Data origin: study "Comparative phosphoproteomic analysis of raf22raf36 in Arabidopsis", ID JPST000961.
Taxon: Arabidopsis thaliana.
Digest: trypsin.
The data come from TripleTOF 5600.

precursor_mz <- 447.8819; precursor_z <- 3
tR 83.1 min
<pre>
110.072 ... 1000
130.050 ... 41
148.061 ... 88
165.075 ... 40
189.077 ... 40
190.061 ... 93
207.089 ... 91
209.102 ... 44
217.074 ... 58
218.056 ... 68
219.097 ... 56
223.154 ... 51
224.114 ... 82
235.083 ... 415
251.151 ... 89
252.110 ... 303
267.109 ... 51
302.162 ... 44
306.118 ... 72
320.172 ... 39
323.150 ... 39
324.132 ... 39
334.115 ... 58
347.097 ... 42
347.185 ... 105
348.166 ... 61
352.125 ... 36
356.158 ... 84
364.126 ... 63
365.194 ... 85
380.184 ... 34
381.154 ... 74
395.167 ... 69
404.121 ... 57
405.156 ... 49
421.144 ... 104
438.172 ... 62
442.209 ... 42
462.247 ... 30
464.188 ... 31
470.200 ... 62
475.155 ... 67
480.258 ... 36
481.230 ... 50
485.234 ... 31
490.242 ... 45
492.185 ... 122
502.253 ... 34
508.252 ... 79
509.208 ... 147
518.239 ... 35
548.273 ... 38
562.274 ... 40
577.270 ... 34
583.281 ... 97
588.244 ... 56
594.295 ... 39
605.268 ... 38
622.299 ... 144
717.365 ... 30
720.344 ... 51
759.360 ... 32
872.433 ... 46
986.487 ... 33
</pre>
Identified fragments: 110.072 immonium H, 130.050 y1-H2O+, 148.061 y1+, 209.102 internal-HA, 219.097 y2+, 223.154 internal-LH-CO, 224.114 a2+, 235.083 b2-NH3+, 251.151 internal-LH, 252.110 b2+, 267.109 internal-HE, 306.118 internal-HEG-H2O, 324.132 internal-HEG, 356.158 y3+, 364.126 b3-NH3+, 365.194 internal-HLN, 380.184 b7++, 381.154 b3+, 395.167 internal-HEGA, 421.144 b4-NH3+, 438.172 b4+, 442.209 prec-NH3+++, 470.200 y4+, 485.234 b9-NH3++, 492.185 b5-NH3+, 502.253 internal-HLNH, 509.208 b5+, 562.274 b10++, 583.281 y5+, 605.268 b6-NH3+, 622.299 b6+, 720.344 y6+, 759.360 b7+, 872.433 b8+, 986.487 b9+
Candidate: NHEGALHLNHAE (0.99)
Elemental formula: C56H84N20O19; Share of listed intensity explained: 72%; Precursor neutral mass: 1340.624 Da; Termini: one end was not made by the enzyme; Stretches of unproven order: N1-H2